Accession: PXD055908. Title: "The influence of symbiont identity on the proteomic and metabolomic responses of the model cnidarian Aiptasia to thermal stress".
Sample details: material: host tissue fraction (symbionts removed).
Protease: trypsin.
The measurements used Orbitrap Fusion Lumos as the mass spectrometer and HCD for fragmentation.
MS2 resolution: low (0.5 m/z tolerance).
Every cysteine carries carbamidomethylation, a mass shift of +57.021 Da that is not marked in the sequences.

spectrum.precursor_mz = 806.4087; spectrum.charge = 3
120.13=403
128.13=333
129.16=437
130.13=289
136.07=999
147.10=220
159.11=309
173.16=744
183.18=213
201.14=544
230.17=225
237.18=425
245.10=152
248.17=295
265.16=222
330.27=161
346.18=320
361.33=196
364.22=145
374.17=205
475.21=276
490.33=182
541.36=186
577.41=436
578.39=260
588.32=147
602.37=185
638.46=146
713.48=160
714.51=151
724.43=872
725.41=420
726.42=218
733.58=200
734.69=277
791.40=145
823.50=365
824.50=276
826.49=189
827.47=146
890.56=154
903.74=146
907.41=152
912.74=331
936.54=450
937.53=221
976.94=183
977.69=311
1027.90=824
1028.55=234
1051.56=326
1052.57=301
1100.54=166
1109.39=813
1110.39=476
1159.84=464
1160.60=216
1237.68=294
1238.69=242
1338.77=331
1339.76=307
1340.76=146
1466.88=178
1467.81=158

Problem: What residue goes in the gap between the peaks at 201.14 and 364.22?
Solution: The gap comes to 163.08. The residue that fits is tyrosine (Y), residue mass 163.06.

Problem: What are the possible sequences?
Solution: VTYTEDEIKTWDLVFSELTK
Posterior probability: 99%

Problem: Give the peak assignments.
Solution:
120.13,immonium F
129.16,y1-18
136.07,immonium Y
147.10,y1
159.11,immonium W
173.16,a2
183.18,b2-18
201.14,b2
230.17,y2-18
248.17,y2
346.18,b3-18
361.33,y3
364.22,b3
490.33,y4
577.41,y5
724.43,y6
725.41,y6 isotope
823.50,y7
903.74,y15-18^2
912.74,y15^2
936.54,y8
937.53,y8 isotope
976.94,y16^2
1027.90,y17^2
1051.56,y9
1100.54,y18-17^2 or y18-18^2
1109.39,y18^2
1159.84,y19^2
1237.68,y10
1238.69,y10 isotope
1338.77,y11
1339.76,y11 isotope
1466.88,y12
1467.81,y12 isotope